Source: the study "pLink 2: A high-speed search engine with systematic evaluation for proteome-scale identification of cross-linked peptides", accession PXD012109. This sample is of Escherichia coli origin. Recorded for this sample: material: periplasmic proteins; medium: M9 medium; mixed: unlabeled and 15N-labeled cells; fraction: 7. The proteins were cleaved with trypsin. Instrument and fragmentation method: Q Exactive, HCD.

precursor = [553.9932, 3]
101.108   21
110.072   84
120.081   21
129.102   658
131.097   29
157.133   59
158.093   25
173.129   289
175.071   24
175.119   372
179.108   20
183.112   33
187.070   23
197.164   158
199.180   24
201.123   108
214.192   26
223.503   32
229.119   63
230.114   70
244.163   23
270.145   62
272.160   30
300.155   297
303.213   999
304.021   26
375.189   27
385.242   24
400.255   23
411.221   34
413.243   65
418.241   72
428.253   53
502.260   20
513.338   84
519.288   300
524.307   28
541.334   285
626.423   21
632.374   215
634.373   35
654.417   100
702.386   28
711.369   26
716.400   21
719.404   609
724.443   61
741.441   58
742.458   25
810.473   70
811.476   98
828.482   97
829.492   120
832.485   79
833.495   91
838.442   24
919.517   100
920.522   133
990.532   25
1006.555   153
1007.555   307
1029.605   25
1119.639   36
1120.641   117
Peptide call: KIDAIISSLSITDKR
Estimated probability: 99%
Modifications: none; Elemental formula: C72H130N20O24; Calculated mass: 1658.9567 Da; Error: +0.7 ppm; Intensity explained: 66%; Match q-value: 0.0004; Protein: Lysine/arginine/ornithine-binding periplasmic protein (argT, P09551); Protein's organism: Escherichia coli; Measured neutral mass: 1658.958 Da; Residues whose order the peaks leave open: K1-D3
Peak identities: 101.108 a1, 158.093 y1-17, 173.129 IS-28 internal, 175.071 SS internal, 175.119 y1, 179.108 b3^2, 183.112 IS-18 internal, 187.070 DA internal, 201.123 IS internal, 214.192 a2, 229.119 ID internal, 300.155 IDA internal, 303.213 y2, 375.189 SSLS internal, 385.242 AIIS internal, 400.255 a4, 411.221 b4-17, 418.241 y3, 428.253 b4, 502.260 y4-17, 513.338 a5, 519.288 y4, 524.307 b5-17, 541.334 b5, 626.423 a6, 632.374 y5, 654.417 b6, 702.386 y6-17, 719.404 y6, 741.441 b7, 810.473 b8-18, 828.482 b8, 832.485 y7, 919.517 y8, 1006.555 y9, 1119.639 y10